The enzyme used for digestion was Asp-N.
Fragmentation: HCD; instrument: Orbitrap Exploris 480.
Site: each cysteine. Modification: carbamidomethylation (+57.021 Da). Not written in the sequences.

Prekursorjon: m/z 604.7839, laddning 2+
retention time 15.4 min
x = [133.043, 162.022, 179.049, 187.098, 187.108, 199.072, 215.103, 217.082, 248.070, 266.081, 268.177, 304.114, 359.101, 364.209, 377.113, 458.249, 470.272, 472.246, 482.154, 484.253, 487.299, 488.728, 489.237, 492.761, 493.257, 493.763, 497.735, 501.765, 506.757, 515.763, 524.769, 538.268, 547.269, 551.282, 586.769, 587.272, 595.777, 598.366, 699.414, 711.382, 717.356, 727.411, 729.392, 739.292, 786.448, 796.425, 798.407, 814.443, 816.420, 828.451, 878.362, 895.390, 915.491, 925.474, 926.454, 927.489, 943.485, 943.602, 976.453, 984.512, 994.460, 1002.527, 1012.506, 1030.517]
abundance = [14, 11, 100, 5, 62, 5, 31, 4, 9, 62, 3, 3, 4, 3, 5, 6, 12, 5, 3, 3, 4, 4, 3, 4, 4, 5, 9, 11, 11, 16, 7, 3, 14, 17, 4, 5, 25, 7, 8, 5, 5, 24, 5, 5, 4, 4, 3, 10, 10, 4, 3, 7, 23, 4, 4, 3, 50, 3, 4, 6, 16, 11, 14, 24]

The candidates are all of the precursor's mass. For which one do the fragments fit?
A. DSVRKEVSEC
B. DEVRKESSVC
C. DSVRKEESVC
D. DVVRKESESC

D (DVVRKESESC). The b and y ion matches total 5 for A, 4 for B, 4 for C and 18 for D.

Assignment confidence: very high
Fragment ions: y1 179.049, a2 187.108, y2 266.081, b8 943.485, b2 215.103, parent-18^2 595.777, b9 1030.517, b6 727.411, a8 915.491, y8 994.460, b9^2 515.763, immonium C(cam) 133.043, b9-18 1012.506, y9^2 547.269, b4 470.272, a9 1002.527, b9-18^2 506.757, b7 814.443, y8^2 497.735, y2-18 248.070, a6 699.414, y7 895.390, b5 598.366, y3-18 377.113, b8^2 472.246, int. ES-18 199.072, y6 739.292, b8-18 925.474, int. ES 217.082, b8-17 926.454, a7 786.448, b7-18 796.425, y8-18^2 488.728, y8-18 976.453, y4 482.154, b6^2 364.209, int. SES 304.114, y7-17 878.362, y9-18^2 538.268